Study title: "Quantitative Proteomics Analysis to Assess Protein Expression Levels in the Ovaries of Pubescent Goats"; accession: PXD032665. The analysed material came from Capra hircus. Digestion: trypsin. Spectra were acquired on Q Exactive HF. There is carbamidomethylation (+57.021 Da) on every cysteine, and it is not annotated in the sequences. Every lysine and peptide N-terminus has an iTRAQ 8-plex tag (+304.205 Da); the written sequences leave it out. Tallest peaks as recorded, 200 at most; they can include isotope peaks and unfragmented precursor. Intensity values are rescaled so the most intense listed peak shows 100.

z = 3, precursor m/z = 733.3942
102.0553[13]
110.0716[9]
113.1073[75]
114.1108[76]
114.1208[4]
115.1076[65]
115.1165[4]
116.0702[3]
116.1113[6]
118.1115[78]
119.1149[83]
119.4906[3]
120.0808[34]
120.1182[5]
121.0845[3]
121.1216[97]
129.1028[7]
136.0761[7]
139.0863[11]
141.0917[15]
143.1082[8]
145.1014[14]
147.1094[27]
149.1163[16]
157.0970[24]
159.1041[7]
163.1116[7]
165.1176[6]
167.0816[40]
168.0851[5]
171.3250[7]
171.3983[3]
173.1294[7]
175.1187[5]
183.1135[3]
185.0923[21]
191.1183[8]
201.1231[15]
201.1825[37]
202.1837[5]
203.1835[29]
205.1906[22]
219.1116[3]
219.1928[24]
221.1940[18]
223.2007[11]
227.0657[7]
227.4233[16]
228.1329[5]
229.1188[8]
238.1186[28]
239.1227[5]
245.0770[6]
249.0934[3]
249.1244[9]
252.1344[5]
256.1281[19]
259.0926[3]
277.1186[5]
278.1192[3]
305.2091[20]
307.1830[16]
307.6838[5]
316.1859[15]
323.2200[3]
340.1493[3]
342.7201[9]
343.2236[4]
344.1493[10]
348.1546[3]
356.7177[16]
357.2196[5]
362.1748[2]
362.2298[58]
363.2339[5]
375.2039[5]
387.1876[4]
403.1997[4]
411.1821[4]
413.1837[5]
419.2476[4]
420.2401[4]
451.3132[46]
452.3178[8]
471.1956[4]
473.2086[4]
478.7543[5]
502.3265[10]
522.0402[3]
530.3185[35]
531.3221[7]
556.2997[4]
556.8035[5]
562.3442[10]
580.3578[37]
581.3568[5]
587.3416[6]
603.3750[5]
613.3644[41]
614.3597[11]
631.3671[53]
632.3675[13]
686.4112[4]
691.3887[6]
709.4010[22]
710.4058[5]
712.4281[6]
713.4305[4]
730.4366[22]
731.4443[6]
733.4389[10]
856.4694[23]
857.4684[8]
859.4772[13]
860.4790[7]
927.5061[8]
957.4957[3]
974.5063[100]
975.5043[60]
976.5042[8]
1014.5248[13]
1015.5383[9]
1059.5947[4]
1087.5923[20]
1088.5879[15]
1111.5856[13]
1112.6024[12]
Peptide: GPATVEDLPSAFEEK
How sure: secure
PTMs: only the fixed ones
Elemental formula: C84[13C]14H156N22[15N]2O32
Calculated mass: 2197.1728 Da
Precursor mass error: -5.5 ppm
Share of listed intensity explained: 72%
Cleavages seen: 13 of 14
Precursor neutral mass: 2197.161 Da
Order not fixed by the main ion series: P2-A3
Assignments:
102.0553 immonium E
113.1073 tag reporter
114.1108 tag reporter
114.1208 tag reporter
115.1076 tag reporter
115.1165 tag reporter
116.1113 tag reporter
118.1115 tag reporter
119.1149 tag reporter
120.1182 tag reporter
121.1216 tag reporter
157.0970 int. PS-28
167.0816 int. PS-18
168.0851 int. PS-18 M+1
173.1294 int. TV-28
183.1135 int. TV-18
185.0923 int. PS
191.1183 int. AF-28
201.1231 int. TV
219.1116 int. AF
227.0657 int. ED-18
229.1188 int. VE
238.1186 int. PSA-18
239.1227 int. PSA-18 M+1
245.0770 int. ED
249.1244 int. FE-28
256.1281 int. PSA
259.0926 int. EE
277.1186 int. FE
305.2091 whole tag
348.1546 int. AFE
362.2298 b1
363.2339 b1 M+1
451.3132 y1
452.3178 y1 M+1
502.3265 a3
530.3185 b3
531.3221 b3 M+1
556.2997 y7(2+)
556.8035 y7(2+) M+1
562.3442 y2-18
580.3578 y2
581.3568 y2 M+1
603.3750 a4
613.3644 b4-18
631.3671 b4
632.3675 b4 M+1
691.3887 y3-18
709.4010 y3
710.4058 y3 M+1
712.4281 b5-18
713.4305 b5-18 M+1
730.4366 b5
731.4443 b5 M+1
856.4694 y4
857.4684 y4 M+1
859.4772 b6
860.4790 b6 M+1
927.5061 y5
974.5063 b7
975.5043 b7 M+1
976.5042 b7 M+2
1014.5248 y6
1059.5947 a8
1087.5923 b8
1088.5879 b8 M+1
1111.5856 y7